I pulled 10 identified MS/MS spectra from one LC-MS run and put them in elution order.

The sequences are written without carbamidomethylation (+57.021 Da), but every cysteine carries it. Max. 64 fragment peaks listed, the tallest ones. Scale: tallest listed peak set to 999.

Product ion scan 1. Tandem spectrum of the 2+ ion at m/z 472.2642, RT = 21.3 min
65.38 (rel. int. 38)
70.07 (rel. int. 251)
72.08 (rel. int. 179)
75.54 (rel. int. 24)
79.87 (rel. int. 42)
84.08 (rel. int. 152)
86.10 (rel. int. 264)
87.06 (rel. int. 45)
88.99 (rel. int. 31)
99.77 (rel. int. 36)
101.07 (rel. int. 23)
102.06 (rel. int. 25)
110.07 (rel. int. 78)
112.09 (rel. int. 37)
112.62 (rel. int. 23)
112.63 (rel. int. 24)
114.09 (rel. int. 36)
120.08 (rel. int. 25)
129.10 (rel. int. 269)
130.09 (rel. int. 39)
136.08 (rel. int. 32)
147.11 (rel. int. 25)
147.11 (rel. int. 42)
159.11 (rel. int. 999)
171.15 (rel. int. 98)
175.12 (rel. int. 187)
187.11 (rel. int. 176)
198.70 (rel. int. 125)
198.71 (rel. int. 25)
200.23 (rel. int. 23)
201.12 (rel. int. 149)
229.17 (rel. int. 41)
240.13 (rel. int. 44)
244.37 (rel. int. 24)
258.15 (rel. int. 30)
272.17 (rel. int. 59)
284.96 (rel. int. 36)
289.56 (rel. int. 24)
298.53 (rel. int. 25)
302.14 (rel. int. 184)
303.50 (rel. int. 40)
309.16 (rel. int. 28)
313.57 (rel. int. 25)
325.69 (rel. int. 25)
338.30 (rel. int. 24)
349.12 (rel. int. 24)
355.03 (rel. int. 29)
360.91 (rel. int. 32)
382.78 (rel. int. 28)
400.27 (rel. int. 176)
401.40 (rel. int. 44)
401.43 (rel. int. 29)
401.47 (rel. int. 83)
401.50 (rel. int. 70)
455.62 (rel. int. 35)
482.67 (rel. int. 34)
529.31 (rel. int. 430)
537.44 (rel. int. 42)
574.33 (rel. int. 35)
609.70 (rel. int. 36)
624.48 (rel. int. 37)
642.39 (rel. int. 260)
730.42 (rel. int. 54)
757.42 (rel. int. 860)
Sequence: SVDIEKPR
Est. probability: 99%
Fragment ions: 175.12 is y1; 272.17 is y2; 400.27 is y3; 529.31 is y4; 642.39 is y5; 757.42 is y6; 187.11 is b2; 302.14 is b3; 159.11 is a2; 240.13 is int(EK-H2O); 258.15 is int(EK); 70.07 is imm. P; 72.08 is imm. V; 84.08 is imm. K-NH3; 86.10 is imm. L/I; 102.06 is imm. E; 112.09 is imm. R-NH3

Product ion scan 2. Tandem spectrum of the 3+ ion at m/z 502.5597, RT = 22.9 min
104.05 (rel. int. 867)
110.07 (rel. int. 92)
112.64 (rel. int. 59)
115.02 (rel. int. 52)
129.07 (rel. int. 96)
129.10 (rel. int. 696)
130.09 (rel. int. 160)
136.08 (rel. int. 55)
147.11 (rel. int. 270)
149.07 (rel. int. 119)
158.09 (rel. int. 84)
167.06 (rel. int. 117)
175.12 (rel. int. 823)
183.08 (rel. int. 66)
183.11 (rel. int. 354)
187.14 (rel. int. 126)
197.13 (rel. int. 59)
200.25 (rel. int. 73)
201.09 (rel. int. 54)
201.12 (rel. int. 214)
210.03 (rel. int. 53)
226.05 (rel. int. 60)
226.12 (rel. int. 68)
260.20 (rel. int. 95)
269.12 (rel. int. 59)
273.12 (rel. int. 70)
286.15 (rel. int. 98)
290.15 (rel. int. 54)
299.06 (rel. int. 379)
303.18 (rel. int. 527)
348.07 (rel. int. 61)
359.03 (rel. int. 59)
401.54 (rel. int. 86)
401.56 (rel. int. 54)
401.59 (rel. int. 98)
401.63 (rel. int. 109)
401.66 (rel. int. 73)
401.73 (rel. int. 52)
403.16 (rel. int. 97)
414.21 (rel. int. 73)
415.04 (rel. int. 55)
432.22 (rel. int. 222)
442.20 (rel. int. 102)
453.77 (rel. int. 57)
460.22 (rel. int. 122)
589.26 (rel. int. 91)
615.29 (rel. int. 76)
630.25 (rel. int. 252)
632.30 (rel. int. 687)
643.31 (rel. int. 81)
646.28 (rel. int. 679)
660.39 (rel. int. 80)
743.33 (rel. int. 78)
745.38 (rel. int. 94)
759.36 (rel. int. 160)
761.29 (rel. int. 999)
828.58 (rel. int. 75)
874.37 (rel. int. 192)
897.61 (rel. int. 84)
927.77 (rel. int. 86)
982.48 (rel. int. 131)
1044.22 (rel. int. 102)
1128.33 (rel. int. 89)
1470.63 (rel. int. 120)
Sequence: MQDRDDLEAEQR
Est. probability: 90%
Fragment ions: 175.12 is y1; 303.18 is y2; 432.22 is y3; 632.30 is y5; 745.38 is y6; 761.29 is b6; 874.37 is b7; 158.09 is y1-NH3; 286.15 is y2-NH3; 414.21 is y3-H2O; 183.08 is int(EA-H2O); 201.09 is int(EA); 104.05 is imm. M

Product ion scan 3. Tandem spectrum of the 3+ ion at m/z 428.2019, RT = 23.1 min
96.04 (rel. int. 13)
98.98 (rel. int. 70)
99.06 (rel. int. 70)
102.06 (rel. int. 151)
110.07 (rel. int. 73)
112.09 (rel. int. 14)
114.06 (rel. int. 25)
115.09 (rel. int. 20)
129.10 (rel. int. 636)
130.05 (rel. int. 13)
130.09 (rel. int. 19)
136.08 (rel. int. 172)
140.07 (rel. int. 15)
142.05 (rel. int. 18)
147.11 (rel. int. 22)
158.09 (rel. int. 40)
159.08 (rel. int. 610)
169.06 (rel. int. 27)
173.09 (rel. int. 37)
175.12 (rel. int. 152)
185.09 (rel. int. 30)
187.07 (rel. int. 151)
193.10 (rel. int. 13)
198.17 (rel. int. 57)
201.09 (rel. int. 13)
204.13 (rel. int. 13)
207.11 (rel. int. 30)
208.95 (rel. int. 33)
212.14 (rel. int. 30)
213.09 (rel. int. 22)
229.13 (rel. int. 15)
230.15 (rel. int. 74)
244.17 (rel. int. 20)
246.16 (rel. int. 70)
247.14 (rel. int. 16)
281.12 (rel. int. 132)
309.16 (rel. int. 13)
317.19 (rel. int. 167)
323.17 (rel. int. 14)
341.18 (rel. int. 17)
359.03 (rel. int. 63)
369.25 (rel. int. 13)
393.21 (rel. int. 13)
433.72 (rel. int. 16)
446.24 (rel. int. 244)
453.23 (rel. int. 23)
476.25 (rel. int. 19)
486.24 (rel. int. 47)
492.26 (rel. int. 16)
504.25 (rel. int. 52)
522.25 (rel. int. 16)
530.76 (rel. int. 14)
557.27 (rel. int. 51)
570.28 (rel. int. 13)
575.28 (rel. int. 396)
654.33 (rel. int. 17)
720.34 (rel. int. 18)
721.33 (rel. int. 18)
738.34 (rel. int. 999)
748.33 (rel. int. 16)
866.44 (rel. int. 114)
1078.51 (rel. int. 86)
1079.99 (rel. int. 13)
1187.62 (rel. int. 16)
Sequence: DAETKYEEAAR
Est. probability: 99%
Fragment ions: 175.12 is y1; 246.16 is y2; 317.19 is y3; 446.24 is y4; 575.28 is y5; 738.34 is y6; 866.44 is y7; 433.72 is y7²⁺; 187.07 is b2; 158.09 is y1-NH3; 229.13 is y2-NH3; 557.27 is y5-H2O; 720.34 is y6-H2O; 1078.51 is y9-H2O; 169.06 is b2-H2O; 159.08 is a2; 173.09 is int(AE-CO); 201.09 is int(AE); 212.14 is int(TK-H2O); 230.15 is int(TK); 393.21 is int(TKY); 522.25 is int(ETKY); 102.06 is imm. E; 112.09 is imm. R-NH3; 136.08 is imm. Y

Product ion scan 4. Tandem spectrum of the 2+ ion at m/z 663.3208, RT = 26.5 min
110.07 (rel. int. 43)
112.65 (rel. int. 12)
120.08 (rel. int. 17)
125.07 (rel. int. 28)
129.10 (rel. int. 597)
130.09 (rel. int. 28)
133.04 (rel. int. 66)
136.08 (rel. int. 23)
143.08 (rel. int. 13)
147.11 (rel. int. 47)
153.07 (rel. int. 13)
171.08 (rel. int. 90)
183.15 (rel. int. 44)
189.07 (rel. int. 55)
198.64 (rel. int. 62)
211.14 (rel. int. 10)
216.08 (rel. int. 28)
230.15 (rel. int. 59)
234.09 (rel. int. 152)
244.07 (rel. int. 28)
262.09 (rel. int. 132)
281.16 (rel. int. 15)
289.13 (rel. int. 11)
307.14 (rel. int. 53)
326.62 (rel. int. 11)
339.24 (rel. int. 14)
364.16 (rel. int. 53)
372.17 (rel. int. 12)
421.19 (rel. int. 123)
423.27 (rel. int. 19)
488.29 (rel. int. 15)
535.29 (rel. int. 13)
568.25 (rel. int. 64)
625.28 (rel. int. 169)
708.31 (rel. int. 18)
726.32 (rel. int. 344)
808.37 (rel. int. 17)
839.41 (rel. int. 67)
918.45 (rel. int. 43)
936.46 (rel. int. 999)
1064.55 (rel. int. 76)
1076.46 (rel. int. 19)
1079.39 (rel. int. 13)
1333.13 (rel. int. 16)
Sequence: CTKPITGFGGCK
Est. probability: 99%
Fragment ions: 147.11 is y1; 307.14 is y2; 364.16 is y3; 421.19 is y4; 568.25 is y5; 625.28 is y6; 726.32 is y7; 839.41 is y8; 936.46 is y9; 1064.55 is y10; 262.09 is b2; 129.10 is y1-H2O; 130.09 is y1-NH3; 289.13 is y2-H2O; 708.31 is y7-H2O; 918.45 is y9-H2O; 244.07 is b2-H2O; 372.17 is b3-H2O; 133.04 is a1; 234.09 is a2; 183.15 is int(PI-CO); 211.14 is int(PI); 230.15 is int(TK); 339.24 is int(KPI); 120.08 is imm. F

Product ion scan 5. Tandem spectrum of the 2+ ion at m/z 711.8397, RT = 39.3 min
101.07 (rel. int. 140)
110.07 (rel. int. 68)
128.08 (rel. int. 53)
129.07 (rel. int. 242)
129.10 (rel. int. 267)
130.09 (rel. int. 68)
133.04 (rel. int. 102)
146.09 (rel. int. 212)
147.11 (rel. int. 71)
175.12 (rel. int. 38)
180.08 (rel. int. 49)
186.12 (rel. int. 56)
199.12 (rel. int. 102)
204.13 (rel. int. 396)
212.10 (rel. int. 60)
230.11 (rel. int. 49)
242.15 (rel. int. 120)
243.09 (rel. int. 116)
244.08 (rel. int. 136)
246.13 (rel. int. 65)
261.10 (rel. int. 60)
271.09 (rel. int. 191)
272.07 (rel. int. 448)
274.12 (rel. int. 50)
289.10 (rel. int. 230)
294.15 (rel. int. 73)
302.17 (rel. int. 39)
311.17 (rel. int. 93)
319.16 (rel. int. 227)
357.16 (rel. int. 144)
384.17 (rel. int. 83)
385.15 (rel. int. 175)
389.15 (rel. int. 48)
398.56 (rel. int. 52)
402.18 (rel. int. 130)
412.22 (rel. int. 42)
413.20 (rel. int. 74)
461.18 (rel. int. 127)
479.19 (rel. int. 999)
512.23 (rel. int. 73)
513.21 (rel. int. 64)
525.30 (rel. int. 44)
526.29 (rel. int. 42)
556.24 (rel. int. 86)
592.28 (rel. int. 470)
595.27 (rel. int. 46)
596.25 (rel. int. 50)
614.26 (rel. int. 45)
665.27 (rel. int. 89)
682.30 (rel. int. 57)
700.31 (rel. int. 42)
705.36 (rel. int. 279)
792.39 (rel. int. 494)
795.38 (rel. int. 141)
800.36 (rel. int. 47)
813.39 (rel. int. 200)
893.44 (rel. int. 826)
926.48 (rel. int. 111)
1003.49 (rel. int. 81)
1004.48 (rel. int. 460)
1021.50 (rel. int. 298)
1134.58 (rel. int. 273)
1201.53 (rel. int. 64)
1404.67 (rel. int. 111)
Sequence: QCIQTSLICDGK
Est. probability: 99%
Fragment ions: 147.11 is y1; 204.13 is y2; 319.16 is y3; 479.19 is y4; 592.28 is y5; 705.36 is y6; 792.39 is y7; 893.44 is y8; 1021.50 is y9; 1134.58 is y10; 289.10 is b2; 402.18 is b3; 129.10 is y1-H2O; 130.09 is y1-NH3; 186.12 is y2-H2O; 461.18 is y4-H2O; 1003.49 is y9-H2O; 1004.48 is y9-NH3; 271.09 is b2-H2O; 272.07 is b2-NH3; 384.17 is b3-H2O; 385.15 is b3-NH3; 512.23 is b4-H2O; 513.21 is b4-NH3; 614.26 is b5-NH3; 700.31 is b6-H2O; 813.39 is b7-H2O; 926.48 is b8-H2O; 1201.53 is b10-H2O; 101.07 is a1; 261.10 is a2; 212.10 is int(QT-H2O); 230.11 is int(QT); 242.15 is int(IQ); 246.13 is int(CI-CO); 274.12 is int(CI); 302.17 is int(TSL); 389.15 is int(ICD); 133.04 is imm. C(cam)

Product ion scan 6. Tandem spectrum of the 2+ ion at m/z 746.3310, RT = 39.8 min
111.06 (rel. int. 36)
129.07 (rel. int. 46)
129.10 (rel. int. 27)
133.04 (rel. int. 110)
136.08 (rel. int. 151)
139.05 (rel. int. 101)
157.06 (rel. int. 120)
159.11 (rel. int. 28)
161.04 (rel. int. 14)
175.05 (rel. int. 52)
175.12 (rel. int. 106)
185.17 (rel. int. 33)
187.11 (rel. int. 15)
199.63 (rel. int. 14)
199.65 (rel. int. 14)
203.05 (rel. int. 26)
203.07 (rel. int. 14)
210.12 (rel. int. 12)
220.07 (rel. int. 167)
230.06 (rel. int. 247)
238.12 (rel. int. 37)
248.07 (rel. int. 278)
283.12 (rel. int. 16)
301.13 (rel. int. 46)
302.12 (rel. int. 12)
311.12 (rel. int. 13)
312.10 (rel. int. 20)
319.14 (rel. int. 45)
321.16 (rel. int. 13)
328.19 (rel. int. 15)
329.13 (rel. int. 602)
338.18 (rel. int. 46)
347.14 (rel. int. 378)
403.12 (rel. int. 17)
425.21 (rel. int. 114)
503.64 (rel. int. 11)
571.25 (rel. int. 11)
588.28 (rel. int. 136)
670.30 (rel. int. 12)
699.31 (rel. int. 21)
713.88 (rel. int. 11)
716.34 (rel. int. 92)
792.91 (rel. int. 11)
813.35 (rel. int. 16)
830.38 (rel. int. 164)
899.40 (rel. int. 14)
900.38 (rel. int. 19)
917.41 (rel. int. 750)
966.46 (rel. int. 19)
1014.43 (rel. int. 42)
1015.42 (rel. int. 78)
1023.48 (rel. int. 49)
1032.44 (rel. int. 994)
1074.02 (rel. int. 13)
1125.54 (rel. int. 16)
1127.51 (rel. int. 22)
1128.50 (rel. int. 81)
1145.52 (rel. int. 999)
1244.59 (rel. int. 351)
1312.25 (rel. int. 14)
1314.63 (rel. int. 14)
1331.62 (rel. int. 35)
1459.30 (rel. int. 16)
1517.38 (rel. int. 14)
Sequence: CSVLDSNQYSYR
Est. probability: 99%
Fragment ions: 175.12 is y1; 338.18 is y2; 425.21 is y3; 588.28 is y4; 716.34 is y5; 830.38 is y6; 917.41 is y7; 1032.44 is y8; 1145.52 is y9; 1244.59 is y10; 1331.62 is y11; 248.07 is b2; 347.14 is b3; 321.16 is y2-NH3; 571.25 is y4-NH3; 699.31 is y5-NH3; 813.35 is y6-NH3; 899.40 is y7-H2O; 900.38 is y7-NH3; 1014.43 is y8-H2O; 1015.42 is y8-NH3; 1127.51 is y9-H2O; 1128.50 is y9-NH3; 230.06 is b2-H2O; 329.13 is b3-H2O; 133.04 is a1; 220.07 is a2; 319.14 is a3; 159.11 is int(SV-CO); 187.11 is int(SV); 203.07 is int(DS); 328.19 is int(VLD); 136.08 is imm. Y

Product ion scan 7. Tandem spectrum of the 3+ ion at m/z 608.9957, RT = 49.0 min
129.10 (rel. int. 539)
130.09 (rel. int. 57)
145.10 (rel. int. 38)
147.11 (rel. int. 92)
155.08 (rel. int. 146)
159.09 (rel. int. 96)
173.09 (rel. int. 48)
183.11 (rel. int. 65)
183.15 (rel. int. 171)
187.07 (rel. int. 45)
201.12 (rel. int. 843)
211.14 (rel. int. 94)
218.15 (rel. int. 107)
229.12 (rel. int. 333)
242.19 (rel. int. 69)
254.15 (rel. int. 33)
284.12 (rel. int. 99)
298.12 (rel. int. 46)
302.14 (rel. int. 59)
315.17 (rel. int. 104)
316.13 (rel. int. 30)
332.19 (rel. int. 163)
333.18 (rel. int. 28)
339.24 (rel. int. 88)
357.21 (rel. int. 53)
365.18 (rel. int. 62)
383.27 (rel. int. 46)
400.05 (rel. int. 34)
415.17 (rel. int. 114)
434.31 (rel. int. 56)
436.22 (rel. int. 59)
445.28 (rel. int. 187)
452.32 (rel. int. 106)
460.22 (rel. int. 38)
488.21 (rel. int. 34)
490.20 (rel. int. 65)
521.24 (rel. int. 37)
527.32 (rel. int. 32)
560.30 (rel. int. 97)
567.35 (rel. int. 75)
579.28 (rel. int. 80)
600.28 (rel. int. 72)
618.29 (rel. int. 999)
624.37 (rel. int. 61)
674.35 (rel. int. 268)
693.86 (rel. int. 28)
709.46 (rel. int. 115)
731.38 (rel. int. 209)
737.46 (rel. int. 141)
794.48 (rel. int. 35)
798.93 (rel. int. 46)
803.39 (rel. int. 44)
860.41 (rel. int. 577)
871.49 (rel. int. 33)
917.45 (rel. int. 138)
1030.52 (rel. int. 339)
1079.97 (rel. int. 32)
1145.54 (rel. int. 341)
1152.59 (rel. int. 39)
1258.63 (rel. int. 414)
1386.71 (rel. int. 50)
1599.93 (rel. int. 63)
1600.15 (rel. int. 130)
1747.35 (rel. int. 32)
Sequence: VEPLKLDGLGENDLNAK
Est. probability: 99%
Fragment ions: 147.11 is y1; 218.15 is y2; 332.19 is y3; 445.28 is y4; 560.30 is y5; 674.35 is y6; 803.39 is y7; 860.41 is y8; 1030.52 is y10; 1145.54 is y11; 1258.63 is y12; 1386.71 is y13; 693.86 is y13²⁺; 798.93 is y15²⁺; 229.12 is b2; 567.35 is b5; 129.10 is y1-H2O; 130.09 is y1-NH3; 315.17 is y3-NH3; 201.12 is a2; 183.15 is int(PL-CO); 187.07 is int(GE); 211.14 is int(PL); 242.19 is int(LK); 339.24 is int(PLK); 357.21 is int(KLD); 452.32 is int(PLKL); 624.37 is int(PLKLDG)
Another precursor seems to contribute: ATEWLPGMEGK (2+, m/z 609.80): 173.09 is b2; 302.14 is b3; 333.18 is y3; 488.21 is b4; 521.24 is y5; 618.29 is y6; 731.38 is y7; 917.45 is y8

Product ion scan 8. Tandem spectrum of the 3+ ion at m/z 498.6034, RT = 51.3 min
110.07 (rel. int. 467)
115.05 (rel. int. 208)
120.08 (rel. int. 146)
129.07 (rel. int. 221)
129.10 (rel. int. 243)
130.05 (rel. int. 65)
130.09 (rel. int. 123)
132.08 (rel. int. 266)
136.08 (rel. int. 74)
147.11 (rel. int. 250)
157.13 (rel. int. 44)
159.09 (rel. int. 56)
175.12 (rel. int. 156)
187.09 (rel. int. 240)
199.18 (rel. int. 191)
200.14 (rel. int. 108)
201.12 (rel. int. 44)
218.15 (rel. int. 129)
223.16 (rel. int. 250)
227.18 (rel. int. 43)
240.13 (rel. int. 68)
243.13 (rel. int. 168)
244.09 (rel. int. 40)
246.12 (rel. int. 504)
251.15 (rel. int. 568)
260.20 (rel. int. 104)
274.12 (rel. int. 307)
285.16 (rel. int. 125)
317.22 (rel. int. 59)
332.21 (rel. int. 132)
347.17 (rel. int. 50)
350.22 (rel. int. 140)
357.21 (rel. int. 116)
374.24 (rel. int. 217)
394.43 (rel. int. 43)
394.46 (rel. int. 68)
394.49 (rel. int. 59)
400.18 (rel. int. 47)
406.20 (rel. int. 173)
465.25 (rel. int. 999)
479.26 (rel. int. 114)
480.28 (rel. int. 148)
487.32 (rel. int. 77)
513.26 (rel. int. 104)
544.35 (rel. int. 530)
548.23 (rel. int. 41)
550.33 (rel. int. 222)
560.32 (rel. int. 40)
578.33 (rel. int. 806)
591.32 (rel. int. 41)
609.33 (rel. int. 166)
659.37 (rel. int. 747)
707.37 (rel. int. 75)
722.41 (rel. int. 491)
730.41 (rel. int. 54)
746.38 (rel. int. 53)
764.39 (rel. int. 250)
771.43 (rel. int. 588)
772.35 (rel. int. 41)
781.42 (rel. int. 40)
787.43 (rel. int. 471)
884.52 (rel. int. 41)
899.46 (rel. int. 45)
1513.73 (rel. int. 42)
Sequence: HLVDLEGADGLNLK
Est. probability: 99%
Fragment ions: 147.11 is y1; 260.20 is y2; 374.24 is y3; 487.32 is y4; 544.35 is y5; 659.37 is y6; 730.41 is y7; 787.43 is y8; 251.15 is b2; 350.22 is b3; 465.25 is b4; 578.33 is b5; 707.37 is b6; 764.39 is b7; 129.10 is y1-H2O; 130.09 is y1-NH3; 357.21 is y3-NH3; 332.21 is b3-H2O; 560.32 is b5-H2O; 746.38 is b7-H2O; 223.16 is a2; 550.33 is a5; 129.07 is int(GA); 243.13 is int(LE); 244.09 is int(GAD); 285.16 is int(GLN); 400.18 is int(DGLN); 110.07 is imm. H
Another precursor seems to contribute: SWIEYVAK (2+, m/z 498.26): 218.15 is y2; 274.12 is b2; 317.22 is y3; 480.28 is y4; 609.33 is y5; 722.41 is y6

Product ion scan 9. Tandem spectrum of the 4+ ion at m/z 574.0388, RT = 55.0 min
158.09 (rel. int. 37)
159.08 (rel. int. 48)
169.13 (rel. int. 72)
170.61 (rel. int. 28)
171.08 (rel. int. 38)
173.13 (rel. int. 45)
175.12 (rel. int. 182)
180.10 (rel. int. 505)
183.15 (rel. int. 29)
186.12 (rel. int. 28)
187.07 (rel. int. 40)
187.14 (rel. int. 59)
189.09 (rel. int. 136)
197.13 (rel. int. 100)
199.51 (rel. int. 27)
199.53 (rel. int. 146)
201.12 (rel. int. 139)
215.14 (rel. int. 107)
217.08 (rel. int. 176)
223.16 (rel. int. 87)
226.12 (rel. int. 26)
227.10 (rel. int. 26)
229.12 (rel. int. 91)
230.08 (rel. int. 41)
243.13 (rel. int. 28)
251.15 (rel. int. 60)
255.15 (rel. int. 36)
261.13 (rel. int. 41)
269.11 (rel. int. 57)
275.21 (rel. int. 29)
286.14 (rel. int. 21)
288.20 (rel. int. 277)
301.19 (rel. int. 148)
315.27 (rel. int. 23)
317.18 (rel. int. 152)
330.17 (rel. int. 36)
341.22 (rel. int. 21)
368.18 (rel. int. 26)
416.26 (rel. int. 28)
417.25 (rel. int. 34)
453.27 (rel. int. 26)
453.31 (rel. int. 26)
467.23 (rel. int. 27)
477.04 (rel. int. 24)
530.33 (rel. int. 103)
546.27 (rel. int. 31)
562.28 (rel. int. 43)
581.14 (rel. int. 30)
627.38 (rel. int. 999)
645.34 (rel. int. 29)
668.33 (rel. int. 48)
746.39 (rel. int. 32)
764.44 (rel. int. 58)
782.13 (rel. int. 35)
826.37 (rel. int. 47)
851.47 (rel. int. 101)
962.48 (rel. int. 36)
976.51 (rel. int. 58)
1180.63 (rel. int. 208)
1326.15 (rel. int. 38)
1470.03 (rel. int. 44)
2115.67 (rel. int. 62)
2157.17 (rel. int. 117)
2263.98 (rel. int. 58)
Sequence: IM(+15.99)GEGEVMHITDISHPLELR
Est. probability: 85%
Runners-up: IMGEGEVM(+15.99)HITDISHPLELR [5%]
Localization is not certain.
Fragment ions, assuming the first: 175.12 is y1; 288.20 is y2; 417.25 is y3; 530.33 is y4; 627.38 is y5; 764.44 is y6; 851.47 is y7; 1180.63 is y10; 261.13 is b2; 158.09 is y1-NH3; 197.13 is b2-CH4SO; 286.14 is int(GEV); 330.17 is int(ITD); 368.18 is int(VMH); 453.27 is int(PLEL); 467.23 is int(HITD)

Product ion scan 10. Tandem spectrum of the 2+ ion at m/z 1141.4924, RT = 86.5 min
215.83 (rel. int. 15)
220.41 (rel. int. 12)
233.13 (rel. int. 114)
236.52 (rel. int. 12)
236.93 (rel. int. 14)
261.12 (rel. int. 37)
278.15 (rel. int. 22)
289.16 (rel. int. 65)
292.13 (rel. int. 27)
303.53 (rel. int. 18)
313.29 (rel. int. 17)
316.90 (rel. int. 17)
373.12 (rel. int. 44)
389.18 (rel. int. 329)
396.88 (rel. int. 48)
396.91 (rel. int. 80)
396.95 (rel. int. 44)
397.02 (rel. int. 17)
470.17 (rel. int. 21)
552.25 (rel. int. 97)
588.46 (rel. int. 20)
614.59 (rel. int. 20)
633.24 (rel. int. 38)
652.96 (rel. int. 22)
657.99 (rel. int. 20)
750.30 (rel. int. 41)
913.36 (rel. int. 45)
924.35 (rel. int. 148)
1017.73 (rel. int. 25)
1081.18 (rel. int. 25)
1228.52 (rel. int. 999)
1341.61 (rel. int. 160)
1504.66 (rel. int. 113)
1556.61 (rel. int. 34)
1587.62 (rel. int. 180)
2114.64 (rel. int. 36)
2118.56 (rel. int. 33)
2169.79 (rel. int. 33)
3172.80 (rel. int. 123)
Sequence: CGTAPYQYIPFAYWCDGGR
Est. probability: 90%
Fragment ions: 289.16 is y3; 750.30 is y6; 913.36 is y7; 1228.52 is y10; 1341.61 is y11; 1504.66 is y12; 924.35 is b8-NH3; 233.13 is int(PY-CO); 261.12 is int(PY); 292.13 is int(YQ); 389.18 is int(PYQ); 552.25 is int(PYQY)

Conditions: Material from Schistosoma mansoni was analysed. Experimental condition: material: esophageal fragment; time: adult, 45 days after mouse infection. Enzymatic digestion was performed using trypsin.